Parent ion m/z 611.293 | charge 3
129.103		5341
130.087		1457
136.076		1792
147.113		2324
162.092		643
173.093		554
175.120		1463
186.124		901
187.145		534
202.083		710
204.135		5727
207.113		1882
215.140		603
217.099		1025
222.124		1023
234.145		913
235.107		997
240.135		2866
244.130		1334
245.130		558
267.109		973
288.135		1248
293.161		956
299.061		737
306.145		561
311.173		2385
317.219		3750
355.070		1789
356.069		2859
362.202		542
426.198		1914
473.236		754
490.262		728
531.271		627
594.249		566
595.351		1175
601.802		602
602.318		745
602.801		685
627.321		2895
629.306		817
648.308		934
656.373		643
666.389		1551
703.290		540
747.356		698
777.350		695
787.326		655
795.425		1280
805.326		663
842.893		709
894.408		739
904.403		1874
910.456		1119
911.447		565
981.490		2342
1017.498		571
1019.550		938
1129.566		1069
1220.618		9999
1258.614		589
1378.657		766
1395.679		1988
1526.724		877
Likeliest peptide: FSAMHEFQNLHQQSK [0.99]
Molecular formula: C80H118N24O24S | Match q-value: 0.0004 | From protein: Glycogen [starch] synthase (SMACR_06646, A0A8S8ZZL8) | Position in protein: 273-287 | Organism: Sordaria macrospora
Fragment annotation: 147.113: y1, 234.145: y2, 362.202: y3, 490.262: y4, 627.321: y5, 1129.566: y9, 1258.614: y10, 1395.679: y11, 1526.724: y12, 842.893: y14^2+, 235.107: b2, 306.145: b3, 703.290: b6, 129.103: y1-H2O, 130.087: y1-NH3, 173.093: y3-NH3^2+, 473.236: y4-NH3, 1378.657: y11-NH3, 217.099: b2-H2O, 288.135: b3-H2O, 207.113: a2

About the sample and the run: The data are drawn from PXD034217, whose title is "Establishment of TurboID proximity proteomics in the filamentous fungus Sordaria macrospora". Source species: Sordaria macrospora. Recorded for this sample: material: mycelium; medium: Sordaria Westergaard's medium with 50 nM biotin and 40 mg/L arginine; time: 4 days growth; treatment: biotin boost 10 µM, 30 min; extract: biotin affinity purification (Strep-Tactin). enzyme=trypsin. The mass spectrometer was Q Exactive HF. Fragment m/z values are singly charged equivalents where a charge could be assigned, and as recorded otherwise.